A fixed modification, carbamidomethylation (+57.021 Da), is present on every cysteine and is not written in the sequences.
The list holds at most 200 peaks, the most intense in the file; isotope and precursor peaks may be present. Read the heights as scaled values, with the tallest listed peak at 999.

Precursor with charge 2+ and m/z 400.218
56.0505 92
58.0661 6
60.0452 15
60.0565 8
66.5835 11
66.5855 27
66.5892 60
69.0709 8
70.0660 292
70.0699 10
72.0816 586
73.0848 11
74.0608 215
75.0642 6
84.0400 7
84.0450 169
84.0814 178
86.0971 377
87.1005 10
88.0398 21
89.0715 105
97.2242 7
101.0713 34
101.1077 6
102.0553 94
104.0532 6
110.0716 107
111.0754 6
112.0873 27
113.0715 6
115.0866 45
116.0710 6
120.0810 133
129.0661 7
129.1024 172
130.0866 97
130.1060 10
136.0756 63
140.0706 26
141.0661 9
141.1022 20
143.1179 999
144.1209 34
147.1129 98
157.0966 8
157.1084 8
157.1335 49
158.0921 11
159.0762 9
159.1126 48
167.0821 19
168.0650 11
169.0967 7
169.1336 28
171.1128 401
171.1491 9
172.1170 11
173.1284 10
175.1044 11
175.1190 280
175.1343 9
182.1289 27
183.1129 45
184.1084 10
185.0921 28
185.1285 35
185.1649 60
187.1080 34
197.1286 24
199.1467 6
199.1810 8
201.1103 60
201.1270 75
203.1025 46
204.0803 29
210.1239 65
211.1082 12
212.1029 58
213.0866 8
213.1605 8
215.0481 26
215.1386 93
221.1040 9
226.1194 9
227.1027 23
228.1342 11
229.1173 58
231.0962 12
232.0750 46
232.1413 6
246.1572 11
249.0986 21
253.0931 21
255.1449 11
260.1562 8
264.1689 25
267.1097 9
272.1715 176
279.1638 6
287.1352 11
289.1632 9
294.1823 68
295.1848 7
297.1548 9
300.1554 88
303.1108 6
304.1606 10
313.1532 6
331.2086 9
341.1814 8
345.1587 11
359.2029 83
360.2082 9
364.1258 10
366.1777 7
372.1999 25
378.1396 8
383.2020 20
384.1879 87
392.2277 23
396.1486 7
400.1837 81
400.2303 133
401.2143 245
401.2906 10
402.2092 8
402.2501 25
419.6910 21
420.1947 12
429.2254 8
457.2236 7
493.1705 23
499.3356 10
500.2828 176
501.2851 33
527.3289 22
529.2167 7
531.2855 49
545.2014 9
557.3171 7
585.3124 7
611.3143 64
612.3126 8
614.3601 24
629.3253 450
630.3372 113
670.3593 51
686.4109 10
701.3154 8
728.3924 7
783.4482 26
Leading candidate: AVEVPER - 90%
Modified residues: none; Elemental formula: C34H58N10O12; Calculated mass: 798.4236 Da; Backbone bonds with an ion: 5 of 6; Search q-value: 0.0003; Protein: Protease DO family protein (MXAN_0934, Q1DDS8); Location: 494-500; Organism: Myxococcus xanthus; Residues the ladder does not order: V4-P5
Explained peaks: 143.1179 is a2, 72.0816 is V immonium, 629.3253 is y5, 171.1128 is b2, 70.0660 is P immonium, 175.1190 is y1, 500.2828 is y4, 84.0450 is E-H2O immonium, 102.0553 is E immonium, 300.1554 is b3, 384.1879 is y3-NH3, 611.3143 is y5-H2O, 229.1173 is int(VE), 144.1209 is a2 isotope, 501.2851 is y4 isotope, 169.1336 is int(VP-CO), 112.0873 is R-NH3 immonium, 197.1286 is int(VP), 227.1027 is int(PE), 383.2020 is y3-H2O, 211.1082 is int(VE-H2O), 158.0921 is y1-NH3, 287.1352 is y2-NH3, 73.0848 is V immonium isotope, 172.1170 is b2 isotope, 304.1606 is y2, 157.1084 is y1-H2O, 612.3126 is y5-H2O isotope, 728.3924 is y6

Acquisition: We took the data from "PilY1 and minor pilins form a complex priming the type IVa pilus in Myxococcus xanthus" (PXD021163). The biological material was derived from Myxococcus xanthus DK 1622. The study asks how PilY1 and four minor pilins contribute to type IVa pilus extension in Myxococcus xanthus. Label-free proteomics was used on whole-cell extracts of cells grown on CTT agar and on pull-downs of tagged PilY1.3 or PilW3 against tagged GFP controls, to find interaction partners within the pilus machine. The sample: strain: DK1622 derivative. The peptides result from digestion with trypsin. Acquisition instrument: Q Exactive.